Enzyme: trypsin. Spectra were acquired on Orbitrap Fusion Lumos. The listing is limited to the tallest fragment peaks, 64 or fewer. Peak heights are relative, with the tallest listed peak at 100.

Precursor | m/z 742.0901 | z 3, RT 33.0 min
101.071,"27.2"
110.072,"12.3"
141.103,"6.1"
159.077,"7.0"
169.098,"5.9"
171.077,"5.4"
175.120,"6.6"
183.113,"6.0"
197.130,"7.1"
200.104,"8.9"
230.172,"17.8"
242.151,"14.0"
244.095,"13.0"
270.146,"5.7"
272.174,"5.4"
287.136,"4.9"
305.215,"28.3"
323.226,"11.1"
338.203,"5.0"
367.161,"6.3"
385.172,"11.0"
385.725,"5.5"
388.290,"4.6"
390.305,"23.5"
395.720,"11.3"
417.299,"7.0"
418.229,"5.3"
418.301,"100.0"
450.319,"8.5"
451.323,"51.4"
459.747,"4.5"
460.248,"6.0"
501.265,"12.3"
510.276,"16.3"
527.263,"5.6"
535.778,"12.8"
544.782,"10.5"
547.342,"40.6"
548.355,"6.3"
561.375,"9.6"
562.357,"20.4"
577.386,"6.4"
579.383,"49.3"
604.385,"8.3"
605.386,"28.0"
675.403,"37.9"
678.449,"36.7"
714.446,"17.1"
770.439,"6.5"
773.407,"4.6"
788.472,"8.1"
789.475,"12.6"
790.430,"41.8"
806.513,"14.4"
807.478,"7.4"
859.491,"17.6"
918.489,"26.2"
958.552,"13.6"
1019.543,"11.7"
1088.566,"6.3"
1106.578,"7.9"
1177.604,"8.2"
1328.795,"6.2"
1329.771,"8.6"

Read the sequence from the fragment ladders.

At charge 3+, a precursor m/z of 742.0901 gives a neutral mass of 2223.248 Da.

Reading from the C-terminal end, the y series starts at water plus a proton (19.018):
y1 451.323: +432.305 = K(+304.21)
y2 579.383: +128.060 = Q
y3 678.449: +99.066 = V
y4 806.513: +128.064 = Q
What is left from the last y ion to MH+: 1417.74 = a gap, left open

With a proton (1.007) as the starting point, the b ladder from the N-terminus reads:
b1 418.301: +417.294 = L/I with the terminal +304.21
b2 547.342: +129.041 = E
b3 675.403: +128.061 = Q
b4 790.430: +115.027 = D
b5 918.489: +128.059 = Q
b6 1019.543: +101.054 = T
b7 1106.578: +87.035 = S
b8 1177.604: +71.026 = A

Between the cleavages of b 1177.604 and y 806.513, by the precursor mass: 241.15 = possibly L/I + Q

So far the sequence reads (+304.21)-LEQDQTSA{241.15}QVQK(+304.21), with masses in place of the unread parts. I and L are not distinguished.

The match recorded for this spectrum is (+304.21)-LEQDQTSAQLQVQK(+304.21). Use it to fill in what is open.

Gap 241.15 -> QL (241.143)
Calculated mass 2223.236 Da; observed 2223.248 Da.

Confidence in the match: firm
Peak assignments:
418.301,b1
451.323,y1
579.383,y2
790.430,b4
547.342,b2
675.403,b3
678.449,y3
305.215,intact tag
101.071,imm Q
918.489,b5
390.305,a1
562.357,y2-NH3
806.513,y4
242.151,internal QL
244.095,internal QD
789.475,y4-NH3
1019.543,b6
200.104,internal AQ
1177.604,b8
1106.578,b7
159.077,internal SA
1088.566,b7-H2O
287.136,internal SAQ
773.407,b4-NH3